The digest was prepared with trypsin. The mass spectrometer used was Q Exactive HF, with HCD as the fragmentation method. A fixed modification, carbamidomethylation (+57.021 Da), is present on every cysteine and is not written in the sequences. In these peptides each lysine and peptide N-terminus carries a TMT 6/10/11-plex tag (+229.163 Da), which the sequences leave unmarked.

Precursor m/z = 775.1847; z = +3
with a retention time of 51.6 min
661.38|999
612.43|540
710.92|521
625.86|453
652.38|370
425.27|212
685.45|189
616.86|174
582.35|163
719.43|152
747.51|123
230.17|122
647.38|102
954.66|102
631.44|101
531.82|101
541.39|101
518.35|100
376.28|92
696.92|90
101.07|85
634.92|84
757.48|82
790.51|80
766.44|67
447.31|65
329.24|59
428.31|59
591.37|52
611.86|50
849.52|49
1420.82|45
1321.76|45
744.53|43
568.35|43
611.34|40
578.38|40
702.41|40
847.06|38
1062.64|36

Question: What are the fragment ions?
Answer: 376.28 (y1 +K), 447.31 (y2 +A), 518.35 (y3 +A), 631.44 (y4 +L), 954.66 (y7 +PLI), 578.38 (b7 2+), 634.92 (b8 2+ +L), 685.45 (b9 2+ +T), 790.51 (b11 2+ +PL), 847.06 (b12 2+ +I), 230.17 (intact tag)

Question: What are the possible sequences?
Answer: LAKPLSSLTPLILAAK (99%)

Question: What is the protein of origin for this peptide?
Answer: Serine/threonine-protein kinase PAK 2 (Pak2, Q64303), residues 502 to 517 (not unique: other genes encoding it, 1).

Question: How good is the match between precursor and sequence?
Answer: The m/z calculates to 775.1814, so the error is +4.3 ppm.